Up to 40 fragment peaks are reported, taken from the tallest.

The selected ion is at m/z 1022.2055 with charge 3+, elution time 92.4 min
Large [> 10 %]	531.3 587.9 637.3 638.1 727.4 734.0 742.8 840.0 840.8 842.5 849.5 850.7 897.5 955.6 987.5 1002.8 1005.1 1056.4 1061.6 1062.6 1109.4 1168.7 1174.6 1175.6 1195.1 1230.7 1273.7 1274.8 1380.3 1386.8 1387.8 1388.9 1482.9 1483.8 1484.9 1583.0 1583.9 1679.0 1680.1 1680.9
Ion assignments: y8+ at 727.4; y15+ at 1482.9; y17+ at 1679.0; y17++ at 840.0; y20++ at 1002.8; b8+ at 849.5; b10+ at 1061.6; b10++ at 531.3; b11+ at 1174.6; b11++ at 587.9; b12+ at 1273.7; b12++ at 637.3; b13+ at 1386.8; b14+ at 1483.8; b14++ at 742.8; b15+ at 1583.0; b16+ at 1680.1; b16++ at 840.8; b20++ at 1056.4; b10+ 13C at 1062.6; b11+ 13C at 1175.6; b12+ 13C at 1274.8; b13+ 13C at 1387.8; b14+ 13C at 1484.9; b15+ 13C at 1583.9; b16+ 13C at 1680.9
Proposed sequence: [Carbamidomethyl]-HIADLAGNPDLVLPVPAFNVINGGSHAGNK (15%); alternatively H[Carbamidomethyl]IADLAGNPDLVLPVPAFNVINGGSHAGNK (10%); alternatively HIAD[Carbamidomethyl]LAGNPDLVLPVPAFNVINGGSHAGNK (5%)
Precursor neutral mass: 3063.595 Da

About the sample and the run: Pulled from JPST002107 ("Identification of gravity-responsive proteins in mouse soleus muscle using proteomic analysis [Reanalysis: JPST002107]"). Biological source: Mus musculus. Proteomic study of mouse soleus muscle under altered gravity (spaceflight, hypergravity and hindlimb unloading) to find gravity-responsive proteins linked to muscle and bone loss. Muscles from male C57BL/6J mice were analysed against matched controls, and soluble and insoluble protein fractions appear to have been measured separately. The protease here was trypsin. The fragmentation method was CID, and the measurements were made on LTQ Orbitrap Elite. Low-resolution MS/MS; allow 0.5 m/z on fragment masses.